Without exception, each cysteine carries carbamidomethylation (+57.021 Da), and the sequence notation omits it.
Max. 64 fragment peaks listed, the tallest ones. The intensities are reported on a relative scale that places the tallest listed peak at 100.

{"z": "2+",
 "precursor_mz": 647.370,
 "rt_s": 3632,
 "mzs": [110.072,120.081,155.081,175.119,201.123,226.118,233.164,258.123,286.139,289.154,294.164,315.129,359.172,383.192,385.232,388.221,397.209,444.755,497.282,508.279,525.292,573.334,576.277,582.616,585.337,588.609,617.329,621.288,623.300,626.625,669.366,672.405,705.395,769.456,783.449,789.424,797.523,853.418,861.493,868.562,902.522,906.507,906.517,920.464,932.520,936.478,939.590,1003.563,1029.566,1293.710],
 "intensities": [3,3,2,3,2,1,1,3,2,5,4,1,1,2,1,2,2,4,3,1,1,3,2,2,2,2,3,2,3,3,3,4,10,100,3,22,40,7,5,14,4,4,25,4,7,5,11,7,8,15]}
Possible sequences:
1. [+27.9949]-IFVHPVAEVVR | probable
Modifications: formylation on the N-terminus | Molecular formula: C61H96N16O15 | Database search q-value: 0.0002 | Observed mass: 1292.725 Da | Residues the ladder does not order: I1-F2, A7-V10
Interpreted peaks:
110.072	immonium H
120.081	immonium F
175.119	y1
289.154	b2
385.232	y7²⁺
388.221	b3
397.209	internal-PVAE
444.755	y8-H2O²⁺
573.334	y5
672.405	y6
769.456	y7
906.517	y8

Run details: The sample was sourced from Chlamydomonas reinhardtii. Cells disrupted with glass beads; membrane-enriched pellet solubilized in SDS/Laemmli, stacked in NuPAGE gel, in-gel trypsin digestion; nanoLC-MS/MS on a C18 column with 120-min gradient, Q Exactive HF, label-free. Experimental condition: material: cells, membrane-enriched pellet; treatment: control (UV-B blocked); time: 16 h; medium: High Salt Medium. The proteins had been digested by trypsin. These spectra were measured on Q Exactive HF.